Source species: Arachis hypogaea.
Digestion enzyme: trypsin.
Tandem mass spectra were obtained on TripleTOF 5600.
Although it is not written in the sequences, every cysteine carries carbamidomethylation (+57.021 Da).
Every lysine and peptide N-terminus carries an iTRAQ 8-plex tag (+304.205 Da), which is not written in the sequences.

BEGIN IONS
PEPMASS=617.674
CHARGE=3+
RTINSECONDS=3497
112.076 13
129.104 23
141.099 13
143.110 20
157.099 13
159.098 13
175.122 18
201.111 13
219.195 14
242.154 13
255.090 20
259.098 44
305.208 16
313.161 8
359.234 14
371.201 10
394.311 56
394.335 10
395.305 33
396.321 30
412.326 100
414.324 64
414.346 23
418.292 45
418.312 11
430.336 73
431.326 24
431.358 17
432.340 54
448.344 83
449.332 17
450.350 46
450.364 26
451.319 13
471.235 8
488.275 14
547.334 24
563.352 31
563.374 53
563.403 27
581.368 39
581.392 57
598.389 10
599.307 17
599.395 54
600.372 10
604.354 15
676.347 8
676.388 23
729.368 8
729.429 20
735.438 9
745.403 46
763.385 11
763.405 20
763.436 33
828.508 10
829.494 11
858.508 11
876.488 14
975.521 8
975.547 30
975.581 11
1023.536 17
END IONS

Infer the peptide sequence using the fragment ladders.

Precursor m/z = 617.674, charge = 3+, neutral mass = 1850.000 Da.

Stepping through the y ions from the C-terminus, beginning from water plus a proton (19.018):
y1 175.122: +156.104 = R
y3 359.234: +184.112 = perhaps A + L/I (order unknown)
y4 488.275: +129.041 = E
y6 729.429: +241.154 = perhaps L/I + Q (order unknown)
y7 828.508: +99.079 = V
MH+ minus the last y ion: 1022.50 = an open gap

For the b series, read from the N-terminus and start from a proton (1.007):
b1 418.292: +417.285 = L/I with the terminal +304.21
b2 547.334: +129.042 = E
b3 676.388: +129.054 = E
b4 763.405: +87.017 = S
b5 876.488: +113.083 = L/I

Across the two ladders, b 876.488 to the complement of y 828.508: 147.02 = F

Putting the steps together: LEESLFV(241.154 Da)E(184.112 Da)R. This is not a full sequence. L is written for L/I.

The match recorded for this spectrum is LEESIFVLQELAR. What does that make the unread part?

241.154 = LQ (calculated 241.143)
184.112 = LA (calculated 184.121)
Total: 1850.046 Da calculated, 1850.000 Da from the precursor.

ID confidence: almost certain, 99%
Fragment assignments:
- b4-18, 745.403
- b1, 418.292
- y8, 975.547
- b2, 547.334
- b3, 676.388
- y6, 729.429
- b4, 763.405
- y1, 175.122
- b6, 1023.536
- y5-17, 599.307
- whole tag, 305.208
- y4, 488.275
- b5, 876.488
- y3, 359.234
- y7, 828.508